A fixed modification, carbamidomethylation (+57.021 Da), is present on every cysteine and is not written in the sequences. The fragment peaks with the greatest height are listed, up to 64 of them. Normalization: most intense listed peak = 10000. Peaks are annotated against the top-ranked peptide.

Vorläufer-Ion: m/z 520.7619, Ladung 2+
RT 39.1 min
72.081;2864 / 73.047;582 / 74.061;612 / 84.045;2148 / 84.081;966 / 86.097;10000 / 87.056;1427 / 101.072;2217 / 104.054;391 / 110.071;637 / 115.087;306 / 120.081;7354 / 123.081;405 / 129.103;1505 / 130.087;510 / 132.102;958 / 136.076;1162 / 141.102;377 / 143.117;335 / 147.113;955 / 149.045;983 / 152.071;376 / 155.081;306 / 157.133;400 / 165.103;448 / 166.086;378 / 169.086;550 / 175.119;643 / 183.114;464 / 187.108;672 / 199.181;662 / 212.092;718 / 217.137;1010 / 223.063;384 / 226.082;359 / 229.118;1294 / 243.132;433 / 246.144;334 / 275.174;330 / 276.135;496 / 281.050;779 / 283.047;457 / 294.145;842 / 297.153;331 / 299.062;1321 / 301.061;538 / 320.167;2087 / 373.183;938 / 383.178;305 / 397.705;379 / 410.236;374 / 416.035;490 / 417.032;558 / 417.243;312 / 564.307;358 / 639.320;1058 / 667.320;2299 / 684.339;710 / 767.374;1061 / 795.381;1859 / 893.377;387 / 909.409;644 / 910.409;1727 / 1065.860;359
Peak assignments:
74.06  a1
84.05  Imm-Q-NH3
86.10  Imm-L/I
87.06  Imm-N
101.07  Imm-Q
120.08  Imm-F
132.10  y1
229.12  y2-NH3
246.14  y2
373.18  b3
667.32  b5
795.38  b6
Ranked matches:
#1 TRDFFQNL (prob. 98%)
Elemental formula: C47H69N13O14 | Calculated mass: 1039.5087 Da | Precursor error: +0.5 ppm | Explained intensity: 47% | Bond coverage: 4 of 7 | Protein's organism: Anaerostipes caccae | Precursor neutral mass: 1039.509 Da | Residues whose order the peaks leave open: T1-D3

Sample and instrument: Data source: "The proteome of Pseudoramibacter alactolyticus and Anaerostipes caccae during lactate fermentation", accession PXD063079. Organisms in this study: Anaerostipes caccae and Pseudoramibacter alactolyticus. Mid-exponential cell pellets lysed by bead beating in deoxycholate/B-PER, TCA precipitation, reduction/alkylation, trypsin digestion, C18 tip cleanup; label-free nanoLC-MS/MS on Q Exactive, C18, positive mode, Top10 DDA. Sample conditions: material: cells; time: mid-exponential phase. The proteins underwent trypsin digestion. Instrument: Q Exactive, HCD.